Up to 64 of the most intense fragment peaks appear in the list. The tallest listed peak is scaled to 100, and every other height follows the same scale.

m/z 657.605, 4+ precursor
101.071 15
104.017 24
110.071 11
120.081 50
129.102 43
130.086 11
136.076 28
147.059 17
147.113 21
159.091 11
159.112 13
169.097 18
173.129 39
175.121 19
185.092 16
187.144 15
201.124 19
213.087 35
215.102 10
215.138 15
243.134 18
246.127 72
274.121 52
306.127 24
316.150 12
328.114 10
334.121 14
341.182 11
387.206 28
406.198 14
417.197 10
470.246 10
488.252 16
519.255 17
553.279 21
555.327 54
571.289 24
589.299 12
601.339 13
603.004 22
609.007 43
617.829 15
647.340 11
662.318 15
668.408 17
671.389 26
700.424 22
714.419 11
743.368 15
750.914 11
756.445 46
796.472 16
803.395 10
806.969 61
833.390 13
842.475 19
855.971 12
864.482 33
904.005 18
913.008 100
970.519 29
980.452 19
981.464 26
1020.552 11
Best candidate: C(+71.04)VLTTVDPDTGIIDRKEPLETLK
P(correct): 75%
Alternatives: anything else (prob. 25%)
Measured neutral mass: 2626.391 Da
Marked peaks:
101.071 15 n/a
104.017 24 n/a
110.071 11 n/a
120.081 50 n/a
129.102 43 y1-H2O+
130.086 11 y1-NH3+
136.076 28 n/a
147.059 17 a1+
147.113 21 y1+
159.091 11 n/a
159.112 13 n/a
169.097 18 n/a
173.129 39 internal TV-CO
175.121 19 n/a
185.092 16 internal DP-CO
187.144 15 internal LT-CO
201.124 19 internal TV
213.087 35 internal DP
215.102 10 internal VD
215.138 15 internal LT
243.134 18 internal LE
246.127 72 a2+
274.121 52 b2+
306.127 24 n/a
316.150 12 internal TVD
328.114 10 internal DPD
334.121 14 n/a
341.182 11 n/a
387.206 28 b3+
406.198 14 n/a
417.197 10 internal TTVD
470.246 10 b4-H2O+
488.252 16 b4+
519.255 17 n/a
553.279 21 n/a
555.327 54 n/a
571.289 24 b5-H2O+
589.299 12 b5+
601.339 13 n/a
603.004 22 n/a
609.007 43 y16+++
617.829 15 n/a
647.340 11 n/a
662.318 15 n/a
668.408 17 n/a
671.389 26 y11++
700.424 22 y6+
714.419 11 n/a
743.368 15 n/a
750.914 11 n/a
756.445 46 y13++
796.472 16 n/a
803.395 10 b7+
806.969 61 y14++
833.390 13 n/a
842.475 19 n/a
855.971 12 y15-NH3++
864.482 33 y15++
904.005 18 y16-H2O++
913.008 100 y16++
970.519 29 y17++
980.452 19 n/a
981.464 26 n/a
1020.552 11 n/a

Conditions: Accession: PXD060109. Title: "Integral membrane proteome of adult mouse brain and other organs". Biological source: Mus musculus. Sample conditions: genotype: wild type; material: bladder; extract: integral membrane fraction (carbonate-extracted); time: adult. The sample was digested using trypsin.